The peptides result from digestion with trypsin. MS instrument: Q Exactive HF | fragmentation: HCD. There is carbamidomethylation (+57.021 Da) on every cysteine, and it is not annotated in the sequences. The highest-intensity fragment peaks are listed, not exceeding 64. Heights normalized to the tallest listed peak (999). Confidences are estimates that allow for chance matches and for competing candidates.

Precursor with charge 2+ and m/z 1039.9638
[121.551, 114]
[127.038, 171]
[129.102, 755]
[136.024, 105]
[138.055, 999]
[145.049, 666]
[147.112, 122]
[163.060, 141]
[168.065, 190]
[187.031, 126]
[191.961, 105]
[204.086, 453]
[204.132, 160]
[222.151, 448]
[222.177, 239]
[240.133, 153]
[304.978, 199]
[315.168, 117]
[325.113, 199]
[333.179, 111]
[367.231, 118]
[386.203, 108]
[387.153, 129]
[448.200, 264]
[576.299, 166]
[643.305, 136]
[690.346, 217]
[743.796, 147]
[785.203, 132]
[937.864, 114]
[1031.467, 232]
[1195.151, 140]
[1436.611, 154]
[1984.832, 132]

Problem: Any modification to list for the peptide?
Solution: No, none.

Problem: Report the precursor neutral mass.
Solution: 2077.913 Da [(m/z − 1.00728) × 2].

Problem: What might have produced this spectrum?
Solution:
#1 KQEEQMETEQQNKDEGK (99%)

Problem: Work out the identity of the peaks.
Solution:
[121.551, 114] [?]
[127.038, 171] [?]
[129.102, 755] [y1-18]
[136.024, 105] [?]
[138.055, 999] [?]
[145.049, 666] [?]
[147.112, 122] [y1]
[163.060, 141] [?]
[168.065, 190] [?]
[187.031, 126] [?]
[191.961, 105] [?]
[204.086, 453] [?]
[204.132, 160] [y2]
[222.151, 448] [?]
[222.177, 239] [?]
[240.133, 153] [b2-17]
[304.978, 199] [?]
[315.168, 117] [y3-18]
[325.113, 199] [?]
[333.179, 111] [y3]
[367.231, 118] [?]
[386.203, 108] [b3]
[387.153, 129] [QEE internal]
[448.200, 264] [y4]
[576.299, 166] [y5]
[643.305, 136] [b5]
[690.346, 217] [y6]
[743.796, 147] [b12-17^2+]
[785.203, 132] [?]
[937.864, 114] [?]
[1031.467, 232] [precursor-17^2+]
[1195.151, 140] [?]
[1436.611, 154] [y12]
[1984.832, 132] [?]

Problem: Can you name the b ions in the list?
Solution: b3 and b5.

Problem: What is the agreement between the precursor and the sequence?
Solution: The mass error is -4.4 ppm, as the calculated m/z is 1039.9684.

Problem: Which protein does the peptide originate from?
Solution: PC4 and SFRS1-interacting protein (Psip1, Q99JF8), residues 315 to 331.